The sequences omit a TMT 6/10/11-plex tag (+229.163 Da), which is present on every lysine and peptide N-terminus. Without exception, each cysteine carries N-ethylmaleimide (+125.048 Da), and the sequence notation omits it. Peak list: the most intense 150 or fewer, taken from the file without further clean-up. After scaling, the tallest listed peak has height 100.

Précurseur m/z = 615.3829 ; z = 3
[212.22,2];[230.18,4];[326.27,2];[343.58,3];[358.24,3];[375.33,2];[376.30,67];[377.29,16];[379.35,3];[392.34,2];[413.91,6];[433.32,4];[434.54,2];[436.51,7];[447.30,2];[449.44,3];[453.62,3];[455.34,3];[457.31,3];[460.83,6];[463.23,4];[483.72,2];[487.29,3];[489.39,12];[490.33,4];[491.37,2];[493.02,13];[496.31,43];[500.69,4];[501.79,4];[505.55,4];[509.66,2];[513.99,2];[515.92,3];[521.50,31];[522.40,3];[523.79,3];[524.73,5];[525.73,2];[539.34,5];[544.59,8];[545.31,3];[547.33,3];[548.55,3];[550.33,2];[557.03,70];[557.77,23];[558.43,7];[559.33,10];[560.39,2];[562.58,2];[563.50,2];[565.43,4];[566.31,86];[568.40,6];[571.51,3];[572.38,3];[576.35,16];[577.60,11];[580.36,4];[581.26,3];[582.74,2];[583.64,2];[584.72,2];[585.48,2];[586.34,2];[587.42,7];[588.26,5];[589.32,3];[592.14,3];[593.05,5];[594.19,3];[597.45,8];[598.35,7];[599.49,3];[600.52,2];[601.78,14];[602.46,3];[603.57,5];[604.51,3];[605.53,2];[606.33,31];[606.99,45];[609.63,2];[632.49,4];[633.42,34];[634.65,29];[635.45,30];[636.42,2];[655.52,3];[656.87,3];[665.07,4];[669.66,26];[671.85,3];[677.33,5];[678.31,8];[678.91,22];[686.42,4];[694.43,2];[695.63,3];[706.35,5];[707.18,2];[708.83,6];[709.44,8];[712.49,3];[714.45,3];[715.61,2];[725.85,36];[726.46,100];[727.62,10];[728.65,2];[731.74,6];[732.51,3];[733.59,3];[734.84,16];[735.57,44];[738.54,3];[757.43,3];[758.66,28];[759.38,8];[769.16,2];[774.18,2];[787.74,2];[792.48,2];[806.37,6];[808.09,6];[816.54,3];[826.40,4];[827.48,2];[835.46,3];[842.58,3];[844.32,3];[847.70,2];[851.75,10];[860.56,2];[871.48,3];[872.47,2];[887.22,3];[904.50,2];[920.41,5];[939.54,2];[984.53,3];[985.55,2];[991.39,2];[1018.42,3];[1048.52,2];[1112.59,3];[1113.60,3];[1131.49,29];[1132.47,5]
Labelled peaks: 557.03 (b9++); 376.30 (y1); 633.42 (y4); 521.50 (b8++); 606.33 (b10++); 669.66 (b12-H2O++); 377.29 (y1 iso1); 734.84 (b13++); 576.35 (y3); 493.02 (b7++); 489.39 (y2); 559.33 (y3-NH3); 678.31 (b12++); 490.33 (y2 iso1); 1112.59 (b9); 871.48 (b6); 984.53 (b7); 1113.60 (b9 iso1); 860.56 (y7); 560.39 (y3-NH3 iso1); 985.55 (b7 iso1)
Match: SALEQLLGAVGSLK (prob. 0.90)
Mods: only the fixed ones
Molecular formula: C77[13C]8H148N18[15N]2O24
Share of listed intensity explained: 28%
Source protein: Transmembrane protein 176B (Tmem176b, Q9R1Q6)
Residues: 31-44
Protein's organism: Mus musculus
Measured neutral mass: 1843.127 Da

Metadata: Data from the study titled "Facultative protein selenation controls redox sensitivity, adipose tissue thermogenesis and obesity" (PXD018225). The sample material stems from Mus musculus. The proteins were cleaved with trypsin. Tandem mass spectra were obtained on LTQ Orbitrap Velos by means of CID fragmentation. The fragment scans are low resolution (about ±0.5 m/z).